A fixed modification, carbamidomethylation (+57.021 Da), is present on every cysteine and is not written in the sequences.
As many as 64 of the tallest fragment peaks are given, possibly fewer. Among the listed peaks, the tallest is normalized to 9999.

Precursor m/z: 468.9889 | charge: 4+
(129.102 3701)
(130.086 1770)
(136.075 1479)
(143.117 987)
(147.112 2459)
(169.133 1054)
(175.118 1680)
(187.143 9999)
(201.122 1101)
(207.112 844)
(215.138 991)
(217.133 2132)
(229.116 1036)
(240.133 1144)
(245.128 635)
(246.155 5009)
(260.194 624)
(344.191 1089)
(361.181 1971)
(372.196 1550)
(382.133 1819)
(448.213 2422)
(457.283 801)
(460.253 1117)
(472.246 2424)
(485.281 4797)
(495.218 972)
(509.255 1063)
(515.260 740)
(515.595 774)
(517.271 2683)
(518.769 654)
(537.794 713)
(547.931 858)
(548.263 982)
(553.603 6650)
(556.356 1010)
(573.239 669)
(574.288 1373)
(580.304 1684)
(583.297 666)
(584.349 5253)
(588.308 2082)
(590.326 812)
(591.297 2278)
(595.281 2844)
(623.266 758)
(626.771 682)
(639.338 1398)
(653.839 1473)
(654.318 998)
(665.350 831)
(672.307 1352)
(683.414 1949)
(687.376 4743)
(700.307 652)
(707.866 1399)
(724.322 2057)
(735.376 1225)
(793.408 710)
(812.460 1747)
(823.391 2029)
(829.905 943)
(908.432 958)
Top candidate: TIDEHIQKDQEEFLK (confidence 99%)
PTMs: none
Molecular formula: C82H129N21O29
Theoretical neutral mass: 1871.9265 Da
Share of listed intensity explained: 38%
Bond coverage: 11 of 14
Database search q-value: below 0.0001
Measured neutral mass: 1871.926 Da
Labelled peaks:
- a2, 187.14
- y13^3, 553.60
- y1-18, 129.10
- y1, 147.11
- y11^3, 472.25
- y14^3, 591.30
- internal DEH, 382.13
- y1-17, 130.09
- y11^2, 707.87
- y10^2, 639.34
- y9-17^2, 574.29
- b2, 215.14
- internal IDEH, 495.22
- y7, 908.43
- y13^2, 829.91
- y5, 665.35
- y12^3+i, 515.60
- y12^3, 515.26
- y6, 793.41
- y8^2, 518.77
- y2, 260.19

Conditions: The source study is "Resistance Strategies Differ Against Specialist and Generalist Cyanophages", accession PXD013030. The sample: organism: Synechococcus; treatment: cyanophage infection. Digestion enzyme: trypsin. Note that the data were acquired on Q Exactive with HCD fragmentation.